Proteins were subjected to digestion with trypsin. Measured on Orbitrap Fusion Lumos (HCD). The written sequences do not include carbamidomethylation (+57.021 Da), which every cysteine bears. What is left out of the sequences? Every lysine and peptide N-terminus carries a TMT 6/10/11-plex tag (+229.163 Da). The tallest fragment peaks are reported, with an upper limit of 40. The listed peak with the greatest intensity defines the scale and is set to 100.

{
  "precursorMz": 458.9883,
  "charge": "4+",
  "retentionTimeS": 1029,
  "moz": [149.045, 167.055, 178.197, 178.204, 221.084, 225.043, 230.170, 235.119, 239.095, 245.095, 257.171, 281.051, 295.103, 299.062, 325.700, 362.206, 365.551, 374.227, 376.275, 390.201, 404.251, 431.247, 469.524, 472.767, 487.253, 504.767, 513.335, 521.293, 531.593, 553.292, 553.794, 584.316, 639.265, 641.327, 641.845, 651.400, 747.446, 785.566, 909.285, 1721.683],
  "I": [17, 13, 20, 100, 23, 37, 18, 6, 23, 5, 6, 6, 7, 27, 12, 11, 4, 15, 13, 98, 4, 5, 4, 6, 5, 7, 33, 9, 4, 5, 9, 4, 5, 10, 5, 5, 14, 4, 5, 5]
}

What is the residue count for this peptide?
The peptide is 12 residues long.

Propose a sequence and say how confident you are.
CPPGSPM(ox)NPHHK
Estimated probability: 99%
Close rivals: none found

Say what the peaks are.
230.170 (whole tag), 257.171 (y2++), 325.700 (y3++), 362.206 (a1), 374.227 (y4++), 376.275 (y1), 390.201 (b1), 431.247 (y5++), 472.767 (y6-CH4SO++), 487.253 (b2), 504.767 (y6++), 513.335 (y2), 521.293 (y7-CH4SO++), 553.292 (y7++), 641.327 (b4), 747.446 (y4)

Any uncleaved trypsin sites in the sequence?
Zero.

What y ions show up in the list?
y1, y2, y3, y4, y5, y6 and y7.

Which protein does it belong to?
Endothelin-converting enzyme 1 (Ece1, Q4PZA2), residues 754 to 765.

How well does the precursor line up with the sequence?
The m/z calculates to 458.9880, so the error is +0.7 ppm.